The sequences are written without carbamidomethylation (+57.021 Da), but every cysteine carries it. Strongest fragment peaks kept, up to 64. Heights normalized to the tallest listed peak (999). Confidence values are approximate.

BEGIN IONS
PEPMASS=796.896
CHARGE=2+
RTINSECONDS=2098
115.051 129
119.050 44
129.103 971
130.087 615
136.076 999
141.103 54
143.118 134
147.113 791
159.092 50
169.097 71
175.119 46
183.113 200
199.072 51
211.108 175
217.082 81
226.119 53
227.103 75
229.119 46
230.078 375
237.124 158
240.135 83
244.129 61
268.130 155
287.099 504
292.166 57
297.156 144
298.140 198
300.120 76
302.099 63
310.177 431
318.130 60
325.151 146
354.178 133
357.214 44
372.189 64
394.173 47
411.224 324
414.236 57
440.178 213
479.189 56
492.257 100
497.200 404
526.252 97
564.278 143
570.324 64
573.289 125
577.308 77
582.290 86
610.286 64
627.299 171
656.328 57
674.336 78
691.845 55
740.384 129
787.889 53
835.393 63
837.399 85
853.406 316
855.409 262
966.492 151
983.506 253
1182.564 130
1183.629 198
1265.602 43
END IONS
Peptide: [Gln->pyro-Glu]-QVGGDGIKDITDTYK
Probability correct: 99%
Intensity explained: 83%
Bond coverage: 13 of 14
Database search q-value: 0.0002
Protein's organism: Equus caballus
Order not shown by the fragments: Q1-V2
Peak identities:
115.051: GG internal
129.103: y1-H2O
130.087: y1-NH3
136.076: Imm-Y
147.113: y1
183.113: a2
199.072: TD-H2O internal
211.108: b2
217.082: TD internal
229.119: DI internal
230.078: GGD internal
240.135: a3
244.129: KD internal
268.130: b3
287.099: GGDG internal
292.166: y2-H2O
297.156: a4
300.120: TDT-H2O internal
310.177: y2
318.130: TDT internal
325.151: b4
357.214: IKD internal
411.224: y3
414.236: DGIK internal
440.178: b5
479.189: b6-H2O
492.257: y8++
497.200: b6
526.252: y4
577.308: y10++
582.290: a7
610.286: b7
627.299: y5
691.845: y13++
740.384: y6
787.889: parent-H2O++
835.393: b9-H2O
837.399: y7-H2O
853.406: b9
855.409: y7
966.492: b10
983.506: y8
1182.564: b12
1265.602: b13-H2O

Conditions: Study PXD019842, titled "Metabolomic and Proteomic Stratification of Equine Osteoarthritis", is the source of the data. The biological material was derived from Equus caballus. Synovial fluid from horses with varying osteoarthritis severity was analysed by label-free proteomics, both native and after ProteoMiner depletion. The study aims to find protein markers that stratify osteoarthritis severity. Sample details: material: synovial fluid; extract: native (no depletion). Protease for the digest: trypsin. Tandem mass spectra were obtained on Q Exactive.